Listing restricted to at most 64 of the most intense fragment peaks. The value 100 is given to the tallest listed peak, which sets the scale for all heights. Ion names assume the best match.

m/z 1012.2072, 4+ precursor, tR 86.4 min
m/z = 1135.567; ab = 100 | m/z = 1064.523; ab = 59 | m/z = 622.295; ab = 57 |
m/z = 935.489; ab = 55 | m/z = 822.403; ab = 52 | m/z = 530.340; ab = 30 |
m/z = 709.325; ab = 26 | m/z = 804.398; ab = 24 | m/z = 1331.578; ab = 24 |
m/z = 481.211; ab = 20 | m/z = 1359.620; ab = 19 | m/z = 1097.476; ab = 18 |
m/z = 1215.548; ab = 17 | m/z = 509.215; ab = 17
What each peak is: 481.211 -> a5; 509.215 -> b5; 530.340 -> y4; 622.295 -> b6; 709.325 -> b7; 804.398 -> b8-H2O; 822.403 -> b8; 935.489 -> b9; 1064.523 -> b10; 1135.567 -> b11
Proposed sequence: AANDHLSILEAWSDNDTPYLHDDGDNM(ox)INM(ox)DNKLR, about even, 60%
Measured neutral mass: 4044.800 Da

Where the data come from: Source species: Streptococcus mutans serotype C. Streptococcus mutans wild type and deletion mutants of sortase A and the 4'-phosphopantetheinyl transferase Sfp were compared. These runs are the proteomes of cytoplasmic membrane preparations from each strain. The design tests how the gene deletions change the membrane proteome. Experimental condition: material: cytoplasmic membrane; medium: Terleckyj defined medium; genotype: sfp deletion. Digestion protease: trypsin. The instrument was Q Exactive HF.